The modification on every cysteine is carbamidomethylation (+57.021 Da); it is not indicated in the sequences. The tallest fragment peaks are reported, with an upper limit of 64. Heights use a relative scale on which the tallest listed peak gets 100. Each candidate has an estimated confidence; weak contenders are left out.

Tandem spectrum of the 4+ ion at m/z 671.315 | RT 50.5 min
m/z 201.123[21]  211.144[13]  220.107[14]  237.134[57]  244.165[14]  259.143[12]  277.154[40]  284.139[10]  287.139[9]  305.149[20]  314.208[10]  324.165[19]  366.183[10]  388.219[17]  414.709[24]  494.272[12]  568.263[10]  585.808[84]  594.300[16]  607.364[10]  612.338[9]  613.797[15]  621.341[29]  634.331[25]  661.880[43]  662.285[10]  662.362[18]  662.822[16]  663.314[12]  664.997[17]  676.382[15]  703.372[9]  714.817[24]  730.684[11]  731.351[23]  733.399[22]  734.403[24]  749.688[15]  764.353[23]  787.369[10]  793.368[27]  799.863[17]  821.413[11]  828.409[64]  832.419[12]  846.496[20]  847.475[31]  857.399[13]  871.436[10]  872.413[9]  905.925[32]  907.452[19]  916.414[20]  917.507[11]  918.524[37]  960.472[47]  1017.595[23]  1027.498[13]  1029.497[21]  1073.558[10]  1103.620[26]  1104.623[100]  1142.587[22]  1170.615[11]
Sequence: [Acetyl]-VYMGHGGKPWVSDFNHPHYQAGR
How sure: 70%
What each peak is: y5 at 594.30, y6 at 731.35, y6++ at 366.18, y7 at 828.41, y7++ at 414.71, y10++ at 613.80, y12++ at 714.82, y13++ at 764.35, y14++ at 857.40, y15++ at 905.93, y19+++ at 730.68, y20+++ at 749.69, y21+++ at 793.37, b2 at 305.15, b8 at 872.41, b2-H2O at 287.14, a2 at 277.15

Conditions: The sample comes from Mus musculus. Conditions of this sample: strain: C57BL/6; material: jejunum enterocytes. Digestion enzyme: trypsin. Method used for fragmentation: HCD.